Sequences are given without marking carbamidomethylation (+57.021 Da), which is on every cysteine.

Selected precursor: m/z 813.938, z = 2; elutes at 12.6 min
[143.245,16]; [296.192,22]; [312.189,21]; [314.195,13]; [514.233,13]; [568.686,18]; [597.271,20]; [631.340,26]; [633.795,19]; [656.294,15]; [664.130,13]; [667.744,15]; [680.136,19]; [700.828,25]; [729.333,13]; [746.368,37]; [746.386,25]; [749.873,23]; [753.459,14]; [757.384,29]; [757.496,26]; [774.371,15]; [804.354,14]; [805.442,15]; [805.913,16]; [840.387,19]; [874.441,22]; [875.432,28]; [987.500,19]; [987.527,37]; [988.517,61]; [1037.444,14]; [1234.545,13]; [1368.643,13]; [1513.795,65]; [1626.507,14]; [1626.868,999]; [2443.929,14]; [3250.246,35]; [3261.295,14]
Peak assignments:
* 1513.795 = y14
* 987.527 = y9
* 631.340 = y6
* 746.386 = y7
* 874.441 = y8
* 312.189 = b3
* 805.442 = precursor-17^2+
* 753.459 = b7
Top candidate: IPTQSLLQDVTGQAR (confidence 90%)
Formula: C69H119N21O24
Monoisotopic mass: 1625.8737 Da
Matched intensity: 12%
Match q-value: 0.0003
From protein: Sperm-associated antigen 17 (Spag17, Q5S003)
Protein's organism: Mus musculus
Observed mass: 1625.861 Da
Order taken from the database: P2-T3, Q4-L6, V10-R15

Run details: Species of origin: Mus musculus. Testicular germ cells were lysed in NP40 buffer and subjected to anti-FLAG IP or streptavidin pull-down. Proteins were chloroform/methanol precipitated and trypsin digested. Peptides were run on nanoLC C18 with timsTOF Pro, positive-mode PASEF, 18 min gradient. Proteolytic enzyme: trypsin. Mass spectrometer used: timsTOF Pro.